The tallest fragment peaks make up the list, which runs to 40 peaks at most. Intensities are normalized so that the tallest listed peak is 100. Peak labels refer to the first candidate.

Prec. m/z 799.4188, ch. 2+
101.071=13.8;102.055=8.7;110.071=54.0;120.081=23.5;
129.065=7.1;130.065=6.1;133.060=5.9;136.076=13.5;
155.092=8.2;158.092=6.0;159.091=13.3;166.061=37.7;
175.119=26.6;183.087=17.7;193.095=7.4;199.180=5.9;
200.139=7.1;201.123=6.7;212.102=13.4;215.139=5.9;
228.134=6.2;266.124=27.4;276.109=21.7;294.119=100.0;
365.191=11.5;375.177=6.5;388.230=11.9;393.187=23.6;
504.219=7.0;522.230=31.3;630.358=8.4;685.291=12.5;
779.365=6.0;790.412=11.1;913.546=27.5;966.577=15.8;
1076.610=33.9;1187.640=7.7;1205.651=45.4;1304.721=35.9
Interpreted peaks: Imm-Q (101.07); Imm-E (102.06); Imm-H (110.07); Imm-Y (136.08); y1-NH3+ (158.09); b1+ (166.06); y1+ (175.12); int. QV-CO (200.14); int. QV (228.13); a2+ (266.12); b2-H2O+ (276.11); b2+ (294.12); a3+ (365.19); b3-H2O+ (375.18); y3+ (388.23); b3+ (393.19); b4-H2O+ (504.22); b4+ (522.23); y5+ (630.36); b5+ (685.29); precursor-H2O++ (790.41); y8+ (913.55); y9+ (1076.61); y10-H2O+ (1187.64); y10+ (1205.65); y11+ (1304.72)
Suggested sequence: [Formyl]-HQVEYLGLLENVR
Posterior probability: 90%
Modified residues: formylation on the N-terminus | Molecular formula: C71H112N20O22 | Explained intensity: 81% | Backbone bonds with an ion: 8 of 12

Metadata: This one is from Mus musculus. Proteins were cut into peptides with trypsin. The mass spectrometer used was Q Exactive HF, with HCD as the fragmentation method.